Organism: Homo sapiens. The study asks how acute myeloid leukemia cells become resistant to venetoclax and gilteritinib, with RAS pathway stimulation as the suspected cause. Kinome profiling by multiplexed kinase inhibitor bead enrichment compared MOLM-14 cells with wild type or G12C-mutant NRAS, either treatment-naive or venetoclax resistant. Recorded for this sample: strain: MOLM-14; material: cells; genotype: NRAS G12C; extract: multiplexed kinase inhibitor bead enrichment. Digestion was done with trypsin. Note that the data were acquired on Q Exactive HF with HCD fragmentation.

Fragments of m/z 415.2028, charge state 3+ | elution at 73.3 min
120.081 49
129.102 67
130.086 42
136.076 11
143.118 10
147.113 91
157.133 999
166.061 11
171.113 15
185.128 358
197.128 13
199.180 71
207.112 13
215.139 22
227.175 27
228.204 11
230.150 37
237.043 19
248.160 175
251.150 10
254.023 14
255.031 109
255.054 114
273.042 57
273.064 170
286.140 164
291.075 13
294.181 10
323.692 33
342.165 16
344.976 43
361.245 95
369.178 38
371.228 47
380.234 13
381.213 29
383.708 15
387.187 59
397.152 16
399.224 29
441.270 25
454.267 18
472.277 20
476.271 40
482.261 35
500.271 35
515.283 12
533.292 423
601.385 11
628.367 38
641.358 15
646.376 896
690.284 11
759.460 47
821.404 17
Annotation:
- 147.113: y1
- 294.181: y2
- 381.213: y3
- 821.404: y7
- 286.140: b3
- 129.102: y1-18
- 130.086: y1-17
- 120.081: imm F
Possible identities:
1. DGIHPDDLSFK (60%)
2. other (40%)